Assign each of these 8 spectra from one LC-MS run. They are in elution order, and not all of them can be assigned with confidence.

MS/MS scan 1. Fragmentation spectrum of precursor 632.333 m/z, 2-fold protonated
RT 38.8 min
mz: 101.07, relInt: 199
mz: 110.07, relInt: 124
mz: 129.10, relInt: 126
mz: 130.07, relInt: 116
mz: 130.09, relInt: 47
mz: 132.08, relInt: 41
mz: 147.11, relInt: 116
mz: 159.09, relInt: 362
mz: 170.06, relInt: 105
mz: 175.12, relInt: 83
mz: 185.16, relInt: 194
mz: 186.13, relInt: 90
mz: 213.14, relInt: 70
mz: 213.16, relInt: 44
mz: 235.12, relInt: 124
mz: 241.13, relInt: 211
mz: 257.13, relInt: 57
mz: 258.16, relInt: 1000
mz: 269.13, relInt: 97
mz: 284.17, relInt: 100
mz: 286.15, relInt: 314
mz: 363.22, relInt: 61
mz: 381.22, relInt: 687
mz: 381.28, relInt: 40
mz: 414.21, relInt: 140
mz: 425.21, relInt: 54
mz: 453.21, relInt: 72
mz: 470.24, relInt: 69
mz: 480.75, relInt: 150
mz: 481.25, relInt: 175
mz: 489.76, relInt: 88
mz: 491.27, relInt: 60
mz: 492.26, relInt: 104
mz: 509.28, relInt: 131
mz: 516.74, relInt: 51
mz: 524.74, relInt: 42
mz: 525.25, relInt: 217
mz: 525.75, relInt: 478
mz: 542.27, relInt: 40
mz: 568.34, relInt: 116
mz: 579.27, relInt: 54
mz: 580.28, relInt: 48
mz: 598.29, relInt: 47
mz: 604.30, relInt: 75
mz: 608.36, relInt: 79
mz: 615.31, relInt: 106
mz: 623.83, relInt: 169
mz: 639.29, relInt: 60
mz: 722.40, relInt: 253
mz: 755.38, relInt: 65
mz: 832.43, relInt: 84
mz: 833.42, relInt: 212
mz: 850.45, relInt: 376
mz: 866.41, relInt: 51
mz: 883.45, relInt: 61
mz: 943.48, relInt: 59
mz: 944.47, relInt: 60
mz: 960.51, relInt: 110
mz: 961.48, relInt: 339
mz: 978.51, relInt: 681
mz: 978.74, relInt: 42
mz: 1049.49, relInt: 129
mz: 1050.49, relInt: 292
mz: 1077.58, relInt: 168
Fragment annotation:
147.11: y1
284.17: y2
381.22: y3
509.28: y4
608.36: y5
722.40: y6
850.45: y7
978.51: y8
489.76: y8 2+
1077.58: y9
286.15: b2
414.21: b3
542.27: b4
755.38: b6
883.45: b7
129.10: y1-H2O
130.09: y1-NH3
363.22: y3-H2O
491.27: y4-H2O
492.26: y4-NH3
833.42: y7-NH3
961.48: y8-NH3
481.25: y8-NH3 2+
525.25: b4-NH3
639.29: b5-NH3
866.41: b7-NH3
258.16: a2
623.83: parent-NH3 2+
235.12: int(PH)
101.07: immonium Q
110.07: immonium H
159.09: immonium W
Best candidate: WVQQNVQPHK
Probability: 0.99
Competing matches: none found
Share of listed intensity explained: 67%
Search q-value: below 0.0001

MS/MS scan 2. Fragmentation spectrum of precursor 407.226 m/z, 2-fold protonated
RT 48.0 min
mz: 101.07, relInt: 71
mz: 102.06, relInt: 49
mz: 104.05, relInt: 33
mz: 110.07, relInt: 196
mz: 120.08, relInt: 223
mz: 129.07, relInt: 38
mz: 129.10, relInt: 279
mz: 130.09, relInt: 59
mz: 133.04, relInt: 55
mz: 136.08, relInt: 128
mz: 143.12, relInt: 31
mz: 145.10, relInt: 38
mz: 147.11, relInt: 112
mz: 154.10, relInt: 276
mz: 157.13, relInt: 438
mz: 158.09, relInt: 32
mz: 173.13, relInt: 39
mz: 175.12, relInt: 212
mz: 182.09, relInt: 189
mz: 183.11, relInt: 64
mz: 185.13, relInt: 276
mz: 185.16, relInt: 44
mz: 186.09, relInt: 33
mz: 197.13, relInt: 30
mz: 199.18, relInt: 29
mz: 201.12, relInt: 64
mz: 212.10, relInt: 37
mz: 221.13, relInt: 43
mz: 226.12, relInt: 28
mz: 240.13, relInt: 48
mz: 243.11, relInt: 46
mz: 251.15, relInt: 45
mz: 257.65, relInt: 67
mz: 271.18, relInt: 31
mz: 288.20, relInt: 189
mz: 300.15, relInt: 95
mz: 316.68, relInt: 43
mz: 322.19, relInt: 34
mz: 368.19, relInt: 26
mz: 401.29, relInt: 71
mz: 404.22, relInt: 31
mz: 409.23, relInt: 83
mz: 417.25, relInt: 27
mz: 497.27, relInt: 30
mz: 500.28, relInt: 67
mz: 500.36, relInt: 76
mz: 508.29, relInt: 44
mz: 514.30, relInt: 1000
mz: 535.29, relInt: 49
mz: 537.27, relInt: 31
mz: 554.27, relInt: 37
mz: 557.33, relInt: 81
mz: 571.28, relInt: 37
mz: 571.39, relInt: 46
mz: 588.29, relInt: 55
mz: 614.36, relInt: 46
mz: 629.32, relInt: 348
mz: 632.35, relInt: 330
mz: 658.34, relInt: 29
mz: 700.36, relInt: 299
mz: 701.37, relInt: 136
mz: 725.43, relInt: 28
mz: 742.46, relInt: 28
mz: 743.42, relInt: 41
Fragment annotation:
175.12: y1
288.20: y2
417.25: y3
514.30: y4
257.65: y4 2+
629.32: y5
700.36: y6
185.13: b2
300.15: b3
158.09: y1-NH3
271.18: y2-NH3
497.27: y4-NH3
157.13: a2
102.06: immonium E
Best candidate: LADPEIR
Probability: 0.98
Competing matches: none found
Share of listed intensity explained: 45%
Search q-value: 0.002
Likely also present: AGNAVILR [z=2] - b2 129.07, b3 243.11, y3 401.29, y4 500.36, y5 571.39, y7 742.46

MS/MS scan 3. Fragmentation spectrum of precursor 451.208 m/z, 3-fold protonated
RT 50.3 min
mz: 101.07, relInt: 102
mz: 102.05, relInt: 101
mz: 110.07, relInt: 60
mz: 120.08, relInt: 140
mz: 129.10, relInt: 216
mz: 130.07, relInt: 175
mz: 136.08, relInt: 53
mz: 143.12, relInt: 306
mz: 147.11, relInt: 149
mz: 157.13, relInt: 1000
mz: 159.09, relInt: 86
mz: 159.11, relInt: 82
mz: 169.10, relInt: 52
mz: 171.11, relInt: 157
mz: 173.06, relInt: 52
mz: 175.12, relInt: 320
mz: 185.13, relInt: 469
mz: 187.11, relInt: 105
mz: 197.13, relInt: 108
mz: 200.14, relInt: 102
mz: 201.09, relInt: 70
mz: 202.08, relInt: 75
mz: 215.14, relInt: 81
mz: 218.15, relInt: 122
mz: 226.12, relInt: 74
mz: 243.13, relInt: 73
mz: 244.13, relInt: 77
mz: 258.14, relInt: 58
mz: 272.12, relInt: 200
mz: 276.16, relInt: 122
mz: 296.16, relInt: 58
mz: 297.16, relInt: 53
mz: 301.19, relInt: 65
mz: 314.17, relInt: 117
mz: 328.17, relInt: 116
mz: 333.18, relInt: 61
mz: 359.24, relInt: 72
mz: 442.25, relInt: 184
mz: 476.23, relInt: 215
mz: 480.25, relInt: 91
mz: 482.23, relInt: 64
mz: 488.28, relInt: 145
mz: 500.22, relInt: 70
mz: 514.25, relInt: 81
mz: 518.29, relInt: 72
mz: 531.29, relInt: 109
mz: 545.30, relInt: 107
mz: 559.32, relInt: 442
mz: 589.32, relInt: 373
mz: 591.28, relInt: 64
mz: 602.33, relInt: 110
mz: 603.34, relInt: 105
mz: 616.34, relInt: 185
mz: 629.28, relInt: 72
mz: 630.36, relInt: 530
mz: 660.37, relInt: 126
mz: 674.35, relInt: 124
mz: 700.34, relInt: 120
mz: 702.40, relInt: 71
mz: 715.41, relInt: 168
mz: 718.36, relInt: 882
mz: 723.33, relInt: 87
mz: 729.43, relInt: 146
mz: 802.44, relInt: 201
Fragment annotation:
147.11: y1
218.15: y2
333.18: y3
480.25: y4
723.33: y6
328.17: b3
514.25: b4
629.28: b5
129.10: y1-H2O
200.14: y2-H2O
591.28: y5-NH3
101.07: immonium Q
120.08: immonium F
159.09: immonium W
Best candidate: RGNWDDQFDAK
Probability: 0.90
Competing matches: none found
Share of listed intensity explained: 14%
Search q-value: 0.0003
Likely also present: ALEIAEEK [z=2] - b2 185.13, y2 276.16, b3 314.17, y4 476.23, y5 589.32, y6 718.36

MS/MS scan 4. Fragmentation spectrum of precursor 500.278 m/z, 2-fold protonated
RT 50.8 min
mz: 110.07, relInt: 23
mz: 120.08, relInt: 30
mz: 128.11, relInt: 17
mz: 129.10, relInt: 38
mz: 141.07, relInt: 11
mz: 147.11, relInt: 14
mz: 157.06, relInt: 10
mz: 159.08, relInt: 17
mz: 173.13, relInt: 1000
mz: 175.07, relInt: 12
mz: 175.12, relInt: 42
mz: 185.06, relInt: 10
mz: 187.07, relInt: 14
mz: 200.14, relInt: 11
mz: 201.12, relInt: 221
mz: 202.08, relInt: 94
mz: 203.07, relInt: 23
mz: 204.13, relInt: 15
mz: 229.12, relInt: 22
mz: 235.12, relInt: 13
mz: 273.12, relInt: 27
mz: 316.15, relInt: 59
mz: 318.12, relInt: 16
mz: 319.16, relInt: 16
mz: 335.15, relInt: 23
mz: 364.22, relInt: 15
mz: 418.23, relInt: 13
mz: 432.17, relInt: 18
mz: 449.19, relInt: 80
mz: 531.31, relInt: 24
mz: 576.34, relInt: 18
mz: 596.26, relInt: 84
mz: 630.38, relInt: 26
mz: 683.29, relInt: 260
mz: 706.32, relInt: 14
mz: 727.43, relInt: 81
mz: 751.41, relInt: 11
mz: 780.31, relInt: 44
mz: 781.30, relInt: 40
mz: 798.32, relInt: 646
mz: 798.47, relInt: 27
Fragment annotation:
147.11: y1
204.13: y2
319.16: y3
418.23: y4
531.31: y5
630.38: y6
727.43: y7
364.22: y7 2+
798.47: y8
202.08: b2
273.12: b3
129.10: y1-H2O
185.06: b2-NH3
Best candidate: SNAPVLVDGK
Probability: 0.90
Competing matches: none found
Share of listed intensity explained: 13%
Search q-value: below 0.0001
Source protein: Glucose-6-phosphate isomerase (pgi, Q1MM06)
Likely also present: SLDSFNC(cam)R [z=2] - y1 175.12, b2 201.12, b3 316.15, y2 335.15, y3 449.19, y4 596.26, y5 683.29, y6 798.32

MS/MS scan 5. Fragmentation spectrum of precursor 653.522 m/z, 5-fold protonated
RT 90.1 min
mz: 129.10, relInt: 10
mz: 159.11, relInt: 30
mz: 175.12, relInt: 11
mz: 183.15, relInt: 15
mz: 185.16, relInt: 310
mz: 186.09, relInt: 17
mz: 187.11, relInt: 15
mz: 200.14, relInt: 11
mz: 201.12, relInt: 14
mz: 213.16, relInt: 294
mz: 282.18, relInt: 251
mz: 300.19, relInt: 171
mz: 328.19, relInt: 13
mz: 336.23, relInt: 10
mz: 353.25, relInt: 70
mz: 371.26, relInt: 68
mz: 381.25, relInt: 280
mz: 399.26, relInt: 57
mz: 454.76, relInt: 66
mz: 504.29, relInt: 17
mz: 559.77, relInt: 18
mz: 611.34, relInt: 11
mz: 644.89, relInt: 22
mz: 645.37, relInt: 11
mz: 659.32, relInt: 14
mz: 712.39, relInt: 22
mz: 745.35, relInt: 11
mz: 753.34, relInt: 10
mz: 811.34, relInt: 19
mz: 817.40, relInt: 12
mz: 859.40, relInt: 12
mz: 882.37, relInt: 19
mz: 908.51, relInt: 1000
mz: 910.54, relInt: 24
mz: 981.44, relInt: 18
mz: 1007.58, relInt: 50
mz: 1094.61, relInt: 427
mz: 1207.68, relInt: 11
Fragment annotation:
175.12: y1
559.77: y8 2+
659.32: y10 2+
859.40: y14 2+
811.34: b7
981.44: b9
Best candidate: VMHQGEEVANLPIKDLGDQAPEYDRPWR
Probability: 0.90
Competing matches: none found
Share of listed intensity explained: 3%
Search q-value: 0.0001
Likely also present: VLSVPVTYTSLK [z=2] - b2 213.16, b3 300.19, b4 399.26, y5 611.34, y6 712.39, y8 908.51, y9 1007.58, y10 1094.61

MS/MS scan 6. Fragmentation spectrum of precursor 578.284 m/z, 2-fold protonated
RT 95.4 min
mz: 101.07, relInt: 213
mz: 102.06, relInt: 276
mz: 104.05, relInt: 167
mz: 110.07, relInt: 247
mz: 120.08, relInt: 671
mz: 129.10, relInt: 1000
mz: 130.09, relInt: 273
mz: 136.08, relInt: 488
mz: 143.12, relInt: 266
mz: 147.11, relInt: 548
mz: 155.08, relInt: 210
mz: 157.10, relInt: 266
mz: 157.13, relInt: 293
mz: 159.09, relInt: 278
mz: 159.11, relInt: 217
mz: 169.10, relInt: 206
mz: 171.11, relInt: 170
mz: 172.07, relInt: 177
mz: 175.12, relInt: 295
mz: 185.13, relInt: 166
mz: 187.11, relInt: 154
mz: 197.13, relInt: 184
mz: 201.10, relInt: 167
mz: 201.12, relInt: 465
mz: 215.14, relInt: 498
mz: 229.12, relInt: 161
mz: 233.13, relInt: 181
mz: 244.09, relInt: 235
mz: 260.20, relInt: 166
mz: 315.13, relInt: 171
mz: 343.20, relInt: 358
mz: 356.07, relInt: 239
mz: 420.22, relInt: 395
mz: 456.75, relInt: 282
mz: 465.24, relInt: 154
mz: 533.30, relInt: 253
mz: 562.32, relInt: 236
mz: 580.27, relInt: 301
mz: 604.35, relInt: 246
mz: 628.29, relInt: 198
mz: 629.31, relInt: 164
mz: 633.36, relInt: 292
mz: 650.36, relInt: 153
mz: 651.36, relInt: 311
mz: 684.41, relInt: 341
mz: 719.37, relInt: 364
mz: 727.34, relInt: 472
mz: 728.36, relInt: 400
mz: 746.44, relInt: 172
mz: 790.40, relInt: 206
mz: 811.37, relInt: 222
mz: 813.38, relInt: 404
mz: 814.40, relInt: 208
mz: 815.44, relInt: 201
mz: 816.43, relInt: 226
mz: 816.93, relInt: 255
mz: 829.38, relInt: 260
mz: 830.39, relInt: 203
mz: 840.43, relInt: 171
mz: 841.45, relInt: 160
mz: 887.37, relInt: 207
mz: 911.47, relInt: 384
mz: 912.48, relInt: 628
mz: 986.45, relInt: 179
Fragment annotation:
343.20: y4
229.12: b2
628.29: b6
813.38: b8
157.10: y2-H2O
201.12: a2
101.07: immonium Q
Best candidate: DLGQDVANPAGV
Probability: 0.90
Competing matches: none found
Share of listed intensity explained: 11%
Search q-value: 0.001
Likely also present: EATHFATALADALSASR [z=3] - y1 175.12, y4 420.22, y5 533.30, y7 719.37, y8 790.40

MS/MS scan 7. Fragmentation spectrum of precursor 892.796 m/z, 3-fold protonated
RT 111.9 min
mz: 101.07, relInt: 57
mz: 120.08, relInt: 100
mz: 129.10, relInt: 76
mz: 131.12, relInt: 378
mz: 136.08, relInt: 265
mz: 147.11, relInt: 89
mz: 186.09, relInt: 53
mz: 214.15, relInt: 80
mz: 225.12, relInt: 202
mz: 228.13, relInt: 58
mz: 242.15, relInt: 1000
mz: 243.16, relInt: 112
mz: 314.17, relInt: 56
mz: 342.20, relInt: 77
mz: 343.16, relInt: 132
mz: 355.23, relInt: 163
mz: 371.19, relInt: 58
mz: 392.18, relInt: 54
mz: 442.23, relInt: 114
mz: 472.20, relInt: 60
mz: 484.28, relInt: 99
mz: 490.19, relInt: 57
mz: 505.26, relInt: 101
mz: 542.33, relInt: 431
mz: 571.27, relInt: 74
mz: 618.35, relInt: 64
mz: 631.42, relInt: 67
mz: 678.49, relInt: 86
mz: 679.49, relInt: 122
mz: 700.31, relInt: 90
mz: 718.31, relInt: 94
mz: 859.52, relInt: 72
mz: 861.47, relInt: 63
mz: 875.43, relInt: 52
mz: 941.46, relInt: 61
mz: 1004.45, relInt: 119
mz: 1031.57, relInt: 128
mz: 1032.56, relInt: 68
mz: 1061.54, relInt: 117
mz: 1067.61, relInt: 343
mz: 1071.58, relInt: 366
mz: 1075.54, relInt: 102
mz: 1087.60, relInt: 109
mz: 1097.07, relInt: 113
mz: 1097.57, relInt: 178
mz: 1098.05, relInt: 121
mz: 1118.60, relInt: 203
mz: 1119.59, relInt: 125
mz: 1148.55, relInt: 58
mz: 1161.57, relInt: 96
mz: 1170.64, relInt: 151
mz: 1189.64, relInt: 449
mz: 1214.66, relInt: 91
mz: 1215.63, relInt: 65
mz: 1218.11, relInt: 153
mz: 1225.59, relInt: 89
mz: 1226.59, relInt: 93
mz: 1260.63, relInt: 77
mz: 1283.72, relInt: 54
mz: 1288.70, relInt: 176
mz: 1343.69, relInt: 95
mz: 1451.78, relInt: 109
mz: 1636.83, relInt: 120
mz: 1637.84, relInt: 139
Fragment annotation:
147.11: y1
631.42: y6
859.52: y8
1031.57: y10
1118.60: y11
1189.64: y12
1288.70: y13
1451.78: y14
1636.83: y16
1061.54: y21 2+
1097.07: y22 2+
1161.57: y23 2+
1218.11: y24 2+
242.15: b2
355.23: b3
484.28: b4
941.46: b9
1097.57: b11
1225.59: b12
129.10: y1-H2O
225.12: b2-NH3
214.15: a2
186.09: int(GQ)
314.17: int(LEA)
371.19: int(QLE)
101.07: immonium Q
136.08: immonium Y
1226.59: b12 isotope
1637.84: y16 isotope
Best candidate: LQLEAGDVDVGQYVASGDLDALATKK
Probability: 0.99
Competing matches: none found
Share of listed intensity explained: 52%
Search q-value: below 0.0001
Likely also present: GDLGVEM(ox)PLESVPGIQK [z=2] - b4 343.16, b5 442.23, y5 542.33, b6 571.27, b7 718.31, y10 1067.61, y12 1343.69

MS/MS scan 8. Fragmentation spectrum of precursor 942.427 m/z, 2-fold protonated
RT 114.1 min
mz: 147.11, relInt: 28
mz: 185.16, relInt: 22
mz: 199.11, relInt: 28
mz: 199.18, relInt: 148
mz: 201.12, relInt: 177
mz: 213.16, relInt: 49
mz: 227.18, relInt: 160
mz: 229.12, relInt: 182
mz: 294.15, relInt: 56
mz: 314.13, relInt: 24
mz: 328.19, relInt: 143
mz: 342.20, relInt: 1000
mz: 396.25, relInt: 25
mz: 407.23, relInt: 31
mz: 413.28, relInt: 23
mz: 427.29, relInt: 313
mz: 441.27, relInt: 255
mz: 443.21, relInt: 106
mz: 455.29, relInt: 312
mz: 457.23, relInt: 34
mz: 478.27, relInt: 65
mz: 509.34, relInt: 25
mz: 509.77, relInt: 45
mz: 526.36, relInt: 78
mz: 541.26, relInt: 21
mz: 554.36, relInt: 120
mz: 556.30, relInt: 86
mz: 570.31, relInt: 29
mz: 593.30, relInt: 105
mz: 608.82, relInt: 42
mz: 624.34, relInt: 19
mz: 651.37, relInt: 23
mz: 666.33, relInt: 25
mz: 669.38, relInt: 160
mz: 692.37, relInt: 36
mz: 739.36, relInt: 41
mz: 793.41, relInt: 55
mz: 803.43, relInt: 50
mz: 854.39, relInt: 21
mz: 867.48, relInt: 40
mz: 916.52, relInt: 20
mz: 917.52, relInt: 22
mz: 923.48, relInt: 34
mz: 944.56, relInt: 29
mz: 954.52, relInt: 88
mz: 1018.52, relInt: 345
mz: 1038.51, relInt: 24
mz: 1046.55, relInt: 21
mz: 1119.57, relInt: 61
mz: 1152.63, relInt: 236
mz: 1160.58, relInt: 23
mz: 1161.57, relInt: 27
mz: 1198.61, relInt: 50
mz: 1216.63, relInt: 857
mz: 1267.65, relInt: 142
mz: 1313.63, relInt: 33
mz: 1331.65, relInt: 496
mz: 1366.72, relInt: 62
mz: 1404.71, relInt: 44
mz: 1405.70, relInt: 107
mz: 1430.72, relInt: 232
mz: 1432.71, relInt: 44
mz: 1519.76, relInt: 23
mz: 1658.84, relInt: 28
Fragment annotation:
803.43: y7
916.52: y8
1160.58: y10
1404.71: y12
Best candidate: M(ox)SMNPFDEISVEEALR
Probability: 0.45
Competing matches: MSM(ox)NPFDEISVEEALR, probability 0.45
The fragments leave the site open.
Likely also present: LLDIVDPTPQTVDALM(ox)K [z=2] - y1 147.11, b2 227.18, y2 294.15, b3 342.20, y3 407.23, b4 455.29, y4 478.27, b5 554.36, y5 593.30, b6 669.38, y6 692.37, y7 793.41, b8 867.48, y9 1018.52, y10 1119.57, y11 1216.63, y12 1331.65, y13 1430.72, y15 1658.84

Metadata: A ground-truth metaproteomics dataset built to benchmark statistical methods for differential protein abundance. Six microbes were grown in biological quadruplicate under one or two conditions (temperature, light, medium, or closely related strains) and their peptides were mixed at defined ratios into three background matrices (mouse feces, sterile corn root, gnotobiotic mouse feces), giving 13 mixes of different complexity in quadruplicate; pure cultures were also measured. Proteolytic enzyme: trypsin. Which instrument and fragmentation? Orbitrap Exploris 480 and HCD.